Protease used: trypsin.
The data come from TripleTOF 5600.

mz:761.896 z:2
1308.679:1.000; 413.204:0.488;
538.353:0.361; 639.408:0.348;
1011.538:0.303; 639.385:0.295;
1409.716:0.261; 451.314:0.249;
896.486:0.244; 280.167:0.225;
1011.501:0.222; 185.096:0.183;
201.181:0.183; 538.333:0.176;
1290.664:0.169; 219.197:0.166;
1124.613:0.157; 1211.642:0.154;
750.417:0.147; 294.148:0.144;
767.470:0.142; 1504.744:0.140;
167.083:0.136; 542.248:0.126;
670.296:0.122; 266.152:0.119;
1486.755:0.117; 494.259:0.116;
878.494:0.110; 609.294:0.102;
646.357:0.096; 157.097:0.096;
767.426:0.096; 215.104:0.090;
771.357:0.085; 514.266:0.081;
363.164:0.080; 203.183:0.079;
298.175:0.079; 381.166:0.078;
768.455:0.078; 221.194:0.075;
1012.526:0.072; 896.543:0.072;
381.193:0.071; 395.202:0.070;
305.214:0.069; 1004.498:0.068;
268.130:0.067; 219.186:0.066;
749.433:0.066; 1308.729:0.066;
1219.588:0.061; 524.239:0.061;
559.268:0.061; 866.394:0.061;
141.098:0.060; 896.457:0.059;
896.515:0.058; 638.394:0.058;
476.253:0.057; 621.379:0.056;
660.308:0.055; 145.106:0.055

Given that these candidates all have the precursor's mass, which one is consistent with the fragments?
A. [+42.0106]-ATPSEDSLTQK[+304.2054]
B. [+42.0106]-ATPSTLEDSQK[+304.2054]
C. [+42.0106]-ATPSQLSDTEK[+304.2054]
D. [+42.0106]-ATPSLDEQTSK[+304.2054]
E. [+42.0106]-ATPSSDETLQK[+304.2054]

Option D, [+42.0106]-ATPSLDEQTSK[+304.2054]. b and y ions matched: 6 for A, 6 for B, 6 for C, 11 for D and 6 for E.

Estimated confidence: 0.99
Assignments:
m/z 451.314: y1
m/z 538.353: y2
m/z 639.408: y3
m/z 767.470: y4
m/z 896.486: y5
m/z 1011.538: y6
m/z 1124.613: y7
m/z 1211.642: y8
m/z 1308.679: y9
m/z 1409.716: y10
m/z 215.104: b2
m/z 621.379: y3-H2O
m/z 749.433: y4-H2O
m/z 750.417: y4-NH3
m/z 878.494: y5-H2O
m/z 1290.664: y9-H2O
m/z 294.148: b3-H2O
m/z 494.259: b5-H2O
m/z 609.294: b6-H2O
m/z 866.394: b8-H2O
m/z 280.167: internal-PSL-H2O
m/z 298.175: internal-PSL
m/z 413.204: internal-PSLD
m/z 542.248: internal-PSLDE
m/z 305.214: intact tag